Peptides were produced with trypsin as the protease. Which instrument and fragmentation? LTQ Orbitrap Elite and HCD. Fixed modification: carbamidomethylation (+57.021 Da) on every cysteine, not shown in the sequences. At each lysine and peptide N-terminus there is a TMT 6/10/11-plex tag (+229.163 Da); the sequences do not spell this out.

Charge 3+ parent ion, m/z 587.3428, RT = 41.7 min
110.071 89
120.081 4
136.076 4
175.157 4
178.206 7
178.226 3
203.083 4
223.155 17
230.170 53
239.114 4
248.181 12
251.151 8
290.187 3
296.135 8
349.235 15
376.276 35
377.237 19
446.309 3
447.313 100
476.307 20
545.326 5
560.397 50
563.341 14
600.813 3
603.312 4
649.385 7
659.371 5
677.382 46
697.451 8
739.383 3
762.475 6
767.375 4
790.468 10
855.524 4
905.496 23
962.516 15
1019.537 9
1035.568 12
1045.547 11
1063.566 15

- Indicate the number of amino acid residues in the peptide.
  12 residues long.

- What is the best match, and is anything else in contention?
  1. FVSNIDGTHIAK	confident, 99%

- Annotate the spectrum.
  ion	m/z
immonium H	110.071
immonium F	120.081
HI-CO internal	223.155
tag ion	230.170
TH internal	239.114
HI internal	251.151
GTH internal	296.135
y4^2+	349.235
y1	376.276
b1	377.237
y2	447.313
b2	476.307
b3-H2O	545.326
y3	560.397
b3	563.341
b9^2+	600.813
a4	649.385
b4-H2O	659.371
b4	677.382
y4	697.451
a5	762.475
b5	790.468
y6	855.524
b6	905.496
b7	962.516
a8	1035.568
b8-H2O	1045.547
b8	1063.566

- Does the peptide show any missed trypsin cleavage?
  None present.

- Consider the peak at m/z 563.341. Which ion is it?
  The signal at m/z 563.341 is annotated b3: the first 3 residues (FVS), charge 1+.

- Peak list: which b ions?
  b1, b2, b3, b4, b5, b6, b7, b8 and b9.